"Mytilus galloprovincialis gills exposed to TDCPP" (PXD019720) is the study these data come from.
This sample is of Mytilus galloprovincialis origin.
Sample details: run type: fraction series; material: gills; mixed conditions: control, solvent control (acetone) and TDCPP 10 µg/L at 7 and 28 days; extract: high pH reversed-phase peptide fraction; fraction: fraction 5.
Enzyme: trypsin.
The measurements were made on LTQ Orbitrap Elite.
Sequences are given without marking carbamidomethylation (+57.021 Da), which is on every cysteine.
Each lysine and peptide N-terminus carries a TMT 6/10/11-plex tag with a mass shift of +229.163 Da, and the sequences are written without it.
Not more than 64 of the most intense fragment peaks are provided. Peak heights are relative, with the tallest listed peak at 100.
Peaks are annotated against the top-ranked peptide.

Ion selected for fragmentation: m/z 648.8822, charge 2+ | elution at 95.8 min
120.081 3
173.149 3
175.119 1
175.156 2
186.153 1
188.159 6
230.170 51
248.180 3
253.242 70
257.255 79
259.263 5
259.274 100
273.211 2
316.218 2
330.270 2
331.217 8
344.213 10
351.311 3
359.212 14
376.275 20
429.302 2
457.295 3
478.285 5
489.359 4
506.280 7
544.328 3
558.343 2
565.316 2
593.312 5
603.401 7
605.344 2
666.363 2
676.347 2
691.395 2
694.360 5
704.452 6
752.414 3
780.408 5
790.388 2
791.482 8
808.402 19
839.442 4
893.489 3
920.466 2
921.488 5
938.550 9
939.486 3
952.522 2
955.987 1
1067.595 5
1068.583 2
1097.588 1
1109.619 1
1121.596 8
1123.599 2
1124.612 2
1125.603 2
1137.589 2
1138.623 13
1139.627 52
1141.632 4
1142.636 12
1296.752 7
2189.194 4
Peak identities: y1 +K = 376.28; y2 +I = 489.36; y3 +N = 603.40; y4 +T = 704.45; y5 +S = 791.48; y6 +F = 938.55; b1 +E = 359.21; b2 +F = 506.28; b3 +S = 593.31; b4 +T = 694.36; b5 +N = 808.40; b6 +I = 921.49; y4-NH3++ = 344.21; b4-H2O = 676.35; b5-H2O = 790.39; a1 = 331.22; a2 = 478.29; a3 = 565.32; a4 = 666.36; a5 = 780.41; a6 = 893.49; parent = 1296.75; Imm-F = 120.08; cleaved tag = 230.17
Plausible peptides:
- EFSTNIK (prob. 99%)
Calculated monoisotopic mass: 1295.7491 Da; Intensity explained: 33%; Bond coverage: 6 of 6; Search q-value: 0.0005